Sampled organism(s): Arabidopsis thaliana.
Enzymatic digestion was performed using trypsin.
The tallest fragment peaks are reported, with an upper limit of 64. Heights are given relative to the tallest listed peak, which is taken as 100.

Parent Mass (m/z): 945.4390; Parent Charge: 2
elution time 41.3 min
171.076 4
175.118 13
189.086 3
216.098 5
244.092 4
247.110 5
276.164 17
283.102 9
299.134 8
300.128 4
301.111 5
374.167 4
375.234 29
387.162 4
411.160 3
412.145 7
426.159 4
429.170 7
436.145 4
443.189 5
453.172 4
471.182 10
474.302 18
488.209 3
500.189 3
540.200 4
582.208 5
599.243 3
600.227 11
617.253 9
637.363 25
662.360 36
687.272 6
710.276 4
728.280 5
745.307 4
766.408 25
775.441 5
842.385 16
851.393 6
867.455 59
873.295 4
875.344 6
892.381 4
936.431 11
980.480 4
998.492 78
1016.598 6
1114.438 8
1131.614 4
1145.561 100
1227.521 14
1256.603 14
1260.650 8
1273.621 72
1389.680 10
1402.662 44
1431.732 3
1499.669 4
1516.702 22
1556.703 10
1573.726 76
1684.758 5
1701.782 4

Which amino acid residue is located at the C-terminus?
It is arginine (R).

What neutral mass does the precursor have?
Result 1888.863 Da; calc: (m/z − 1.00728) × 2.

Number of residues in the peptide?
16 amino acid residues.

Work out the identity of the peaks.
* 175.118 = y1 +R
* 276.164 = y2 +T
* 375.234 = y3 +V
* 474.302 = y4 +V
* 637.363 = y5 +Y
* 766.408 = y6 +E
* 867.455 = y7 +T
* 998.492 = y8 +M
* 1145.561 = y9 +F
* 1273.621 = y10 +Q
* 1402.662 = y11 +E
* 1516.702 = y12 +N
* 1573.726 = y13 +G
* 1701.782 = y14 +Q
* 851.393 = y14^2+
* 189.086 = b2 +TS
* 374.167 = b4 +QG
* 488.209 = b5 +N
* 617.253 = b6 +E
* 745.307 = b7 +Q
* 892.381 = b8 +F
* 980.480 = y8-18
* 1256.603 = y10-17
* 1499.669 = y12-17
* 1556.703 = y13-17
* 1684.758 = y14-17
* 842.385 = y14-18^2+
* 171.076 = b2-18
* 299.134 = b3-18
* 471.182 = b5-17
* 599.243 = b6-18
* 600.227 = b6-17
* 728.280 = b7-17
* 875.344 = b8-17
* 936.431 = parent-18^2+
* 216.098 = SQ internal
* 244.092 = NE internal
* 283.102 = GNE-18 internal
* 300.128 = QGN internal
* 301.111 = GNE internal
* 387.162 = SQGN internal
* 429.170 = QGNE internal

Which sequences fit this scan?
TSQGNEQFMTEYVVTR
P(correct): 0.99

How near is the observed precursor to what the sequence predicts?
Theoretical m/z 945.4385; mass error +0.5 ppm.

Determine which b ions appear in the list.
b2, b4, b5, b6, b7 and b8.

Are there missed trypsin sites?
No, none.